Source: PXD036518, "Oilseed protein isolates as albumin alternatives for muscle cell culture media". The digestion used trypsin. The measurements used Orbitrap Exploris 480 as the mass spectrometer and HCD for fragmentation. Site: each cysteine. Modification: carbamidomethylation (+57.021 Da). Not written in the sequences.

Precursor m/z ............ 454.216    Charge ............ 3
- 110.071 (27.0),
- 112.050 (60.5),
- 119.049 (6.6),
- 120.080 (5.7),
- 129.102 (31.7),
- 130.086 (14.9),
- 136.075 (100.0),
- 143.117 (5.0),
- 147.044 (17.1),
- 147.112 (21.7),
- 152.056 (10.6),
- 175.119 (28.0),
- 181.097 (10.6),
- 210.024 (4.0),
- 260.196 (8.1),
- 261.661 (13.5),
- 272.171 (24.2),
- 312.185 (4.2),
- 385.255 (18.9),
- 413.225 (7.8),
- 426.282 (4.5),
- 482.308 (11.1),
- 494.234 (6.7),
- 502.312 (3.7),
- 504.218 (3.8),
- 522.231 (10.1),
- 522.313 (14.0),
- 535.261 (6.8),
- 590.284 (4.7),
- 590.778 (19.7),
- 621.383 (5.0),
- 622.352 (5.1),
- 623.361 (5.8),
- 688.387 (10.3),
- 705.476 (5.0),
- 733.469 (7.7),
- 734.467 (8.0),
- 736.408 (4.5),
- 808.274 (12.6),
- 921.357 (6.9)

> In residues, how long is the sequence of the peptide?
Residues: 11.

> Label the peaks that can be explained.
147.112: y1 +K; 260.196: y2 +L; 688.387: y6; 413.225: y7^2 +H; 535.261: y9^2 +DE; 129.102: y1-H2O; 130.086: y1-NH3; 590.284: y10-H2O^2; 590.778: y10-NH3^2; 110.071: imm(H); 136.075: imm(Y)

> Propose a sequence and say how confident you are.
YQDEHGEEILK
Match confidence: 0.99

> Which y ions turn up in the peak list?
y1, y2, y6, y7 and y9.

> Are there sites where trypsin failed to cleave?
No.

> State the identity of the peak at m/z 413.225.
The ion observed at m/z 413.225 is y7^2. It represents the last 7 residues (HGEEILK), charge 2+.

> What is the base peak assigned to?
The peak at m/z 136.075 belongs to imm(Y), i.e. the immonium ion of tyrosine.